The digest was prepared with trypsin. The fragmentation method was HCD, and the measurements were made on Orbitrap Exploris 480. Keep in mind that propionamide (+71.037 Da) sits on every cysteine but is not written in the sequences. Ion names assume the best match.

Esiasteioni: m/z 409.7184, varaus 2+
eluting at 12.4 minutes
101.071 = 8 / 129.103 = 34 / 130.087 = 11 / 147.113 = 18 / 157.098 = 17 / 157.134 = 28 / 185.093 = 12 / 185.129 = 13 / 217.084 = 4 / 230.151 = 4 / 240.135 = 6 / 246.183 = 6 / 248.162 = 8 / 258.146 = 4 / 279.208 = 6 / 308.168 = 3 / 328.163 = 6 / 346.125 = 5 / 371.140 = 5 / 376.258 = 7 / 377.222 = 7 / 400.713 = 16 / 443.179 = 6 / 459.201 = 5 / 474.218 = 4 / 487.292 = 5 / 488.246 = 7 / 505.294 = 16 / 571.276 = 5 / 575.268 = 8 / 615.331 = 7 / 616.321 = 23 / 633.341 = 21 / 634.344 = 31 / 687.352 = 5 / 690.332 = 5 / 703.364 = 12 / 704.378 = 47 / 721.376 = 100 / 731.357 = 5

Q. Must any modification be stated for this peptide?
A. No modification to report.

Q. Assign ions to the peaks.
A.
y1 147.113
y2 248.162
y3 376.258
y5 634.344
y6 721.376
b2 185.093
b4 443.179
b5 571.276
y1-H2O 129.103
y1-NH3 130.087
y2-H2O 230.151
y4-H2O 487.292
y6-H2O 703.364
a2 157.098
parent-H2O^2+ 400.713
int(SE) 217.084
int(EK-H2O) 240.135
int(EK) 258.146
int(SEE) 346.125
int(SEEK) 474.218

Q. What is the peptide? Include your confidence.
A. PSEEKTK
Est. probability: 99%

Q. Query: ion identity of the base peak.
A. You are looking at y6 at m/z 721.376, which corresponds to the last 6 residues (SEEKTK), charge 1+.

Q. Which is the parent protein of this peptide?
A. Co-chaperonin GroES (groES, A0A1M6E6F8, Desulfofundulus thermosubterraneus), residues 16 to 22.